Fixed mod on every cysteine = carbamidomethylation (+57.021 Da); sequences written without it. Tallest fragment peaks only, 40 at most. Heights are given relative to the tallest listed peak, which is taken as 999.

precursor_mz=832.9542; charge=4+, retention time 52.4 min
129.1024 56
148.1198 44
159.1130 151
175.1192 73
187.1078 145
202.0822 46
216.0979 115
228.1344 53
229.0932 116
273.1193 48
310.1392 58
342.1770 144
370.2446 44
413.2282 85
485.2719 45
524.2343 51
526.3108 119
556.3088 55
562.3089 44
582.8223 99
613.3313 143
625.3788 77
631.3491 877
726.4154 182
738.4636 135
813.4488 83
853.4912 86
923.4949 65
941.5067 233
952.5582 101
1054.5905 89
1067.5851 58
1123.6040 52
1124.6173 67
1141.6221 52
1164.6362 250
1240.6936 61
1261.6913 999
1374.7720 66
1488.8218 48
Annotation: y1 +R = 175.1192; y3 +TH = 413.2282; y4 +I = 526.3108; y5 +V = 625.3788; y6 +L = 738.4636; y7 +D = 853.4912; y8 +V = 952.5582; y9 +D = 1067.5851; y10 +P = 1164.6362; y10^2 = 582.8223; y11 +P = 1261.6913; y11^2 = 631.3491; y12 +L = 1374.7720; y13 +N = 1488.8218; b3 +KIQ = 370.2446; b4 +D = 485.2719; b5 +A = 556.3088; b6 +G = 613.3313; b7 +L = 726.4154; b8 +S = 813.4488; b9 +Q = 941.5067; b10 +I = 1054.5905; b11 +S = 1141.6221; b12 +V = 1240.6936; b9-18 = 923.4949; b11-18 = 1123.6040; b11-18^2 = 562.3089; int. SV-28 = 159.1130; int. SV = 187.1078; int. NS = 202.0822; int. SQ = 216.0979; int. IN = 228.1344; int. NN = 229.0932; int. NSA = 273.1193; int. PPD = 310.1392; int. INN = 342.1770; int. PPDVD = 524.2343; b11-18 isotope = 1124.6173
Top hit: KIQDAGLSQISVTNSAINNLPPDVDLVITHR (0.99)
Formula: C144H242N42O48
Monoisotopic mass: 3327.7787 Da
Precursor mass error: +2.7 ppm
Explained intensity: 98%
Cleavages seen: 22 of 30
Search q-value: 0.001
Source protein: PTS system mannitol-specific EIICBA component (mtlA, P00550)
Species: Escherichia coli
Order not shown by the fragments: K1-Q3, T13-N18, T29-H30

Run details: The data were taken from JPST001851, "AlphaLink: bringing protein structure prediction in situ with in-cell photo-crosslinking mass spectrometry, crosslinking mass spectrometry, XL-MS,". Source species: Escherichia coli. Sample conditions: run type: fraction series; strain: K12; material: cells; treatment: photo-leucine labelling and in-cell UV crosslinking; dose: 0.75 mM photo-leucine; time: 22 h growth; medium: M9 minimal medium with 0.2% glucose; extract: membrane fraction, crosslinked peptides enriched by SCX and SEC; fraction: SCX18_SEC6. Protease for the digest: trypsin. Instrument used: Orbitrap Fusion Lumos.